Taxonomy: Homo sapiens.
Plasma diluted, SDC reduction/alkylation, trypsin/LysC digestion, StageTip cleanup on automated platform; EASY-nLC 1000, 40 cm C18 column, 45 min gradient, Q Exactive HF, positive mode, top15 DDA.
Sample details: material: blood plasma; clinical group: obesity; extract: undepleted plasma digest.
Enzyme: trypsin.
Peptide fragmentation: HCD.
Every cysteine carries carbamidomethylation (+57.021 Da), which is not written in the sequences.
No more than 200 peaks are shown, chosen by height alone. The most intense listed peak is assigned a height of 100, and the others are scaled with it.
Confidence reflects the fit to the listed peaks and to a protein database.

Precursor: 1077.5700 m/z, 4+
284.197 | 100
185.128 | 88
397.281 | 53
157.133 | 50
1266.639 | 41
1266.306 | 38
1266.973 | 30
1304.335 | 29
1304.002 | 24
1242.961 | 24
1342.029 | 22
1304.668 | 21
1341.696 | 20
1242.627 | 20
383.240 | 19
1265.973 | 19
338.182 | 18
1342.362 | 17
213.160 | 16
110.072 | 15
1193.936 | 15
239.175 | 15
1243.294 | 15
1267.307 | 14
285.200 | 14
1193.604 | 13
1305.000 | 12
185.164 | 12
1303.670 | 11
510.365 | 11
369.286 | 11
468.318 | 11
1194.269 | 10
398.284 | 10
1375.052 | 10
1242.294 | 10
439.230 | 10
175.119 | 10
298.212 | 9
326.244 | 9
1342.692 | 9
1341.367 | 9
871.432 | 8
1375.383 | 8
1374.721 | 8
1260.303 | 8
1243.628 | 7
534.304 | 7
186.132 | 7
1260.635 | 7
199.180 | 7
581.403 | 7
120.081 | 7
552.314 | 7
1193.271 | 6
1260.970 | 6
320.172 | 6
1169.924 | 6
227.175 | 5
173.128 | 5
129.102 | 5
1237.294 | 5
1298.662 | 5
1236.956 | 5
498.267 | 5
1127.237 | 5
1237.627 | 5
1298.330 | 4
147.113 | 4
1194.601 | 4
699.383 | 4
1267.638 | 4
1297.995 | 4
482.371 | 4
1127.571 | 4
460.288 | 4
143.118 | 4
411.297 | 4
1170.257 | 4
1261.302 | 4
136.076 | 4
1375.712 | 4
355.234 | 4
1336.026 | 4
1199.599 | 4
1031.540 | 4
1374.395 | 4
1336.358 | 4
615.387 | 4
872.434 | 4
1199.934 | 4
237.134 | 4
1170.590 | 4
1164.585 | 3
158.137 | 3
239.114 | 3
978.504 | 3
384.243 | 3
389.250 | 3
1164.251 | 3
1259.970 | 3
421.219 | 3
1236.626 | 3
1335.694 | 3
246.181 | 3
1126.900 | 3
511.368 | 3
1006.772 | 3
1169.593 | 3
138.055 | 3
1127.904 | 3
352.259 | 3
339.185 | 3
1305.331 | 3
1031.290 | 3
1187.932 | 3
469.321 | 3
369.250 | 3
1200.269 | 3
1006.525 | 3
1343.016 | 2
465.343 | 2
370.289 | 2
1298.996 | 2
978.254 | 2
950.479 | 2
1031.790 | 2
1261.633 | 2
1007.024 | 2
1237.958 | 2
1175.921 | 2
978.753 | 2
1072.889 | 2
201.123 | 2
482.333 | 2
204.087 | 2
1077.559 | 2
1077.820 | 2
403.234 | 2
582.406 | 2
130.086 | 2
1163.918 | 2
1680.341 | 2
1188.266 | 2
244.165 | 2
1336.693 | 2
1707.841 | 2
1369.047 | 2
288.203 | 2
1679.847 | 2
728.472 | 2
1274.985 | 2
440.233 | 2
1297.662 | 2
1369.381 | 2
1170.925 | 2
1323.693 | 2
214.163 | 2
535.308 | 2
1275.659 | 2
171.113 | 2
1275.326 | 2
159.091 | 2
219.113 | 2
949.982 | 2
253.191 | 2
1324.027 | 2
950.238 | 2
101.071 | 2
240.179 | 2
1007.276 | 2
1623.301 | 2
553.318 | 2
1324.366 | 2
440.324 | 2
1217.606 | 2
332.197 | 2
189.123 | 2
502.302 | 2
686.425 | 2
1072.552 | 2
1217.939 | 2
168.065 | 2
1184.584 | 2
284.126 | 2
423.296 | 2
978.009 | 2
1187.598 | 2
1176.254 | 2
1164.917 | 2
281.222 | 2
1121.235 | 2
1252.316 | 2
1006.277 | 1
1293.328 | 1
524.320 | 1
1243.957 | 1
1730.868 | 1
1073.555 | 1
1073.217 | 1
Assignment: SPVILLRDLSQDIHGHLGDIDQDVEVEKTNHFAIVN[Deamidated]LR - weak, 60%
Neutral mass: 4306.251 Da
Peak annotations:
110.072 imm H
175.119 y1
120.081 imm F
615.387 y5
1169.593 y20-H2O++
403.234 y3
288.203 y2
101.071 imm Q
502.302 y4
686.425 y6